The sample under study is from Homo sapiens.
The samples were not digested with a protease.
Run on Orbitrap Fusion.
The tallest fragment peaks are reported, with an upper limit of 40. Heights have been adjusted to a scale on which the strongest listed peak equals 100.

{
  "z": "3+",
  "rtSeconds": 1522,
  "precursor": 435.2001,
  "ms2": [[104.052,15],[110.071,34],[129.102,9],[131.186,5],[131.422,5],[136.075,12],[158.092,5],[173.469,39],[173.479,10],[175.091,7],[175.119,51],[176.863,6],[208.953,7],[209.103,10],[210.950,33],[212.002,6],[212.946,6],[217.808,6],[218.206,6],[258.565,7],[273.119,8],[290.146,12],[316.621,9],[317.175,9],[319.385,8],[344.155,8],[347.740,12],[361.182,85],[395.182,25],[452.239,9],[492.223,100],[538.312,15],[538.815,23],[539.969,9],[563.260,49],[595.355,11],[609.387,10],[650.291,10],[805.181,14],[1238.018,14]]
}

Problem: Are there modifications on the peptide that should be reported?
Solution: No reportable modification.

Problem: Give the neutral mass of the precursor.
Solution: With 1.00728 as the proton mass, (m/z − 1.00728) × 3 = 1302.578 Da.

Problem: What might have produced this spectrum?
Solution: WAHASTSAMADR
Confidence: 99%

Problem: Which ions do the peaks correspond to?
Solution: y(1) +R at 175.119; y(2) +D at 290.146; y(3) +A at 361.182; y(4) +M at 492.223; y(5) +A at 563.260; y(6) +S at 650.291; b(3) +WAH at 395.182; y(1)-NH3 at 158.092; y(2)-NH3 at 273.119; y(3)-NH3 at 344.155; int. AH at 209.103; M immonium at 104.052; H immonium at 110.071

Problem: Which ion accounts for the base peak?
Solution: The signal at m/z 492.223 is annotated y(4): the last 4 residues (MADR), charge 1+.

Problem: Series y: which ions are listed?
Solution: y1, y2, y3, y4, y5 and y6.